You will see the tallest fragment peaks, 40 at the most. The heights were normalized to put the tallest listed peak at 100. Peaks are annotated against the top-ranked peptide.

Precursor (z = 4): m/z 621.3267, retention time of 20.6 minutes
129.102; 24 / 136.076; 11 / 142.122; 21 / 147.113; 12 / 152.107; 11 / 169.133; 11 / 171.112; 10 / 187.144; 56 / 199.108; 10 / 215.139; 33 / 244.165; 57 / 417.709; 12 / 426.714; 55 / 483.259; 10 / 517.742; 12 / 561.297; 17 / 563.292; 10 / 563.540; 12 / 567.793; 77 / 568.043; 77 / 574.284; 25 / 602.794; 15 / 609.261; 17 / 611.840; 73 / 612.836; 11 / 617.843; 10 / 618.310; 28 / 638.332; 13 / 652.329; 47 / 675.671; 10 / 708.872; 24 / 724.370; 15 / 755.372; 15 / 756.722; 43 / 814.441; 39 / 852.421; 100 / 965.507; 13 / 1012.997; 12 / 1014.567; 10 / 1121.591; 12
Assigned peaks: 147.113 (y1); 244.165 (y2); 618.310 (y6); 755.372 (y7); 852.421 (y8); 426.714 (y8²⁺); 965.507 (y9); 483.259 (y9²⁺); 1121.591 (y11); 617.843 (y12²⁺); 724.370 (y20³⁺); 756.722 (y21³⁺); 567.793 (y21⁴⁺); 215.139 (b2); 129.102 (y1-H2O); 417.709 (y8-H2O²⁺); 187.144 (a2); 171.112 (internal LG); 199.108 (internal TP); 609.261 (internal PHGSTE); 136.076 (imm Y); 568.043 (y21⁴⁺ 13C)
Likeliest peptide: LTPTEKDKDGYLGVIPHGSTEPK (99%)
PTMs: none | Error: +1.0 ppm | Matched intensity: 65% | Protein: Putative ATP/GTP-binding protein (Amuc_0066, B2ULC2) | Position in protein: 64-86

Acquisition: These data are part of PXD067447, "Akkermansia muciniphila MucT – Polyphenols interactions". The sample was sourced from Akkermansia muciniphila ATCC BAA-835. Recorded for this sample: strain: MucT (ATCC BAA-835); material: cells; medium: basal medium; treatment: vehicle control; time: 21 h. Proteolysis was carried out with trypsin. The spectra come from Orbitrap Exploris 480, and fragmentation was by HCD.